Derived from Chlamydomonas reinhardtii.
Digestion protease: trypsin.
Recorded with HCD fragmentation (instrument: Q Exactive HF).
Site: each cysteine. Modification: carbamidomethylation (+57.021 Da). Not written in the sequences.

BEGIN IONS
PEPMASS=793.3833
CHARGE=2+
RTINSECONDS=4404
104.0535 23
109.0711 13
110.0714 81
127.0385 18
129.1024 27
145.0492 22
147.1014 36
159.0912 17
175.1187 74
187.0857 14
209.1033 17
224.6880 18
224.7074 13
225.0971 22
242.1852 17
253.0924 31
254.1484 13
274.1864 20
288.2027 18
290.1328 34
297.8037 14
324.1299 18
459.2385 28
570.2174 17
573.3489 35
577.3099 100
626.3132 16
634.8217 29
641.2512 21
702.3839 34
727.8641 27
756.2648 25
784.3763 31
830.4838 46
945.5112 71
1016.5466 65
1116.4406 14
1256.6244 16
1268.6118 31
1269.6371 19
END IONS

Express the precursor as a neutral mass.
In daltons, 1584.752, from (m/z − 1.00728) × 2.

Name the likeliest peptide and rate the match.
MWDHADKEWLVR (0.99)

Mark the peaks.
104.0535 M immonium
110.0714 H immonium
159.0912 W immonium
175.1187 y1
209.1033 internal HA
225.0971 internal DH-CO
253.0924 internal DH
274.1864 y2
290.1328 a2
324.1299 internal DHA
570.2174 b4
573.3489 y4
577.3099 y9^2
626.3132 y10-NH3^2
634.8217 y10^2
641.2512 b5
702.3839 y5
727.8641 y11^2
756.2648 b6
784.3763 p-H2O^2
830.4838 y6
945.5112 y7
1016.5466 y8